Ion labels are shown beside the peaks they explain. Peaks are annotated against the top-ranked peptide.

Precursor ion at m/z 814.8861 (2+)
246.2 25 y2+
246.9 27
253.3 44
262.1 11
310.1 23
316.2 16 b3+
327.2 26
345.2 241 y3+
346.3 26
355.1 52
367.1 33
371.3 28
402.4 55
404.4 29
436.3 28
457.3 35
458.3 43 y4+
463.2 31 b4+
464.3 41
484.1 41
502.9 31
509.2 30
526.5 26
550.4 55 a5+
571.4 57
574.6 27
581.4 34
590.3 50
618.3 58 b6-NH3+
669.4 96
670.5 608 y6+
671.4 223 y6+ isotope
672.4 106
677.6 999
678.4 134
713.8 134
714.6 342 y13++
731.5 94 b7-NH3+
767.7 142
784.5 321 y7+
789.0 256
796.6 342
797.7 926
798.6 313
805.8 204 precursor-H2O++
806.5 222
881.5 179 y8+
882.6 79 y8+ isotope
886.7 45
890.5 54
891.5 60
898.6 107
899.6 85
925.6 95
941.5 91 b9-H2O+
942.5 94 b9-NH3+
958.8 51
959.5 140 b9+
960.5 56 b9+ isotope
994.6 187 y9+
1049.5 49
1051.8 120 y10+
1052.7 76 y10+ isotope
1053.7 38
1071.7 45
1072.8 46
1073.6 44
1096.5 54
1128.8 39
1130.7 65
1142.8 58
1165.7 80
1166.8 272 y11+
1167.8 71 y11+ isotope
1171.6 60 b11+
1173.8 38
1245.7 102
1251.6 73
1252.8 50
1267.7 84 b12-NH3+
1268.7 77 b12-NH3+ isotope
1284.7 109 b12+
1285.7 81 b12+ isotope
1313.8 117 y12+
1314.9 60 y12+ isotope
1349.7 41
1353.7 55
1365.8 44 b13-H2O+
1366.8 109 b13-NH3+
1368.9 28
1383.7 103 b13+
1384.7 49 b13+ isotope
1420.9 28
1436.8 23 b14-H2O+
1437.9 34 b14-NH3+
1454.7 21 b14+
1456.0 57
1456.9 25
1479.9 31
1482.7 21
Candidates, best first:
#1 SNNFDGLN(-17.03)NPDIVAR (60%)
#2 SNNFDGLNN(-17.03)PDIVAR (15%)
Too few site-determining ions to place the modification firmly.
Observed mass: 1627.758 Da

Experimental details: The sample analysed here came from Populus tremula x Populus alba. Sample conditions: strain: INRA 717-1B4; material: leaf; extract: chitin bead affinity pull-down, SDS-PAGE gel slice in-gel tryptic digest. Digested with trypsin. The mass spectrometer was LTQ Orbitrap Velos. The fragment scans are low resolution (about ±0.5 m/z).